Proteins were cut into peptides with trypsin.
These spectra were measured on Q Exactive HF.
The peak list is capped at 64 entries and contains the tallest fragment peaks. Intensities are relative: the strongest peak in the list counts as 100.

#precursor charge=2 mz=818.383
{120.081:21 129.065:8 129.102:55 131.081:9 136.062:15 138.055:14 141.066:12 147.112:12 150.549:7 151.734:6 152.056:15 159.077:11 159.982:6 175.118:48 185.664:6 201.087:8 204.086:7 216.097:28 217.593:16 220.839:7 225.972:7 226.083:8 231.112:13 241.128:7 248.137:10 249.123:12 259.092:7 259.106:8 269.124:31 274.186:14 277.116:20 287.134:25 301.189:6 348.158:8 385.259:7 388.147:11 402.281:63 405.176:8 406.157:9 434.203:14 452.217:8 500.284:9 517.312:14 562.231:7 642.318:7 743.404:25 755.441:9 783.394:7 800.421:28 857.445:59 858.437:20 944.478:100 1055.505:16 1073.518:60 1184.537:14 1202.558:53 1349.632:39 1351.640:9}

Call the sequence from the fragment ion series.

A precursor at m/z 818.383 with charge 2+ means a neutral mass of 1634.751 Da.

y series, C-terminal residue first, counted from water plus a proton (19.018):
y1 175.118: +156.100 = R
y2 274.186: +99.068 = V
y3 402.281: +128.095 = K
y4 517.312: +115.031 = D
y6 743.404: +226.092 = possibly E + P (order not shown)
y7 800.421: +57.017 = G
y8 857.445: +57.024 = G
y9 944.478: +87.033 = S
y10 1073.518: +129.040 = E
y11 1202.558: +129.040 = E
y12 1349.632: +147.074 = F
What remains between the final y ion and the whole peptide (MH+)? 286.13 = a stretch that the mass alone does not identify

b ladder (N-terminus first), start = proton (1.007):
b2 159.077: +158.070 = possibly A + S, or G + T (order not shown)
b3 287.134: +128.057 = Q
b4 434.203: +147.069 = F

Reading, N- to C-terminus: {158.070}QFEESGG{226.092}DKVR (unresolved stretches are given as masses).

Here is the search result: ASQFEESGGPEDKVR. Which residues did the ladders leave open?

158.070 Da is AS, whose residues add up to 158.069.
226.092 Da is PE, whose residues add up to 226.095.
Calculated mass 1634.754 Da; observed 1634.751 Da.

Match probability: 0.99
What each peak is:
120.081 immonium F
131.081 a2
141.066 b2-H2O
159.077 b2
175.118 y1
216.097 internal SQ
249.123 internal FE-CO
259.092 internal EE
259.106 internal FE-H2O
269.124 b3-H2O
274.186 y2
277.116 internal FE
287.134 b3
385.259 y3-NH3
388.147 internal FEE-H2O
402.281 y3
405.176 internal QFE
406.157 internal FEE
434.203 b4
500.284 y4-NH3
517.312 y4
743.404 y6
783.394 y7-NH3
800.421 y7
857.445 y8
944.478 y9
1055.505 y10-H2O
1073.518 y10
1184.537 y11-H2O
1202.558 y11
1349.632 y12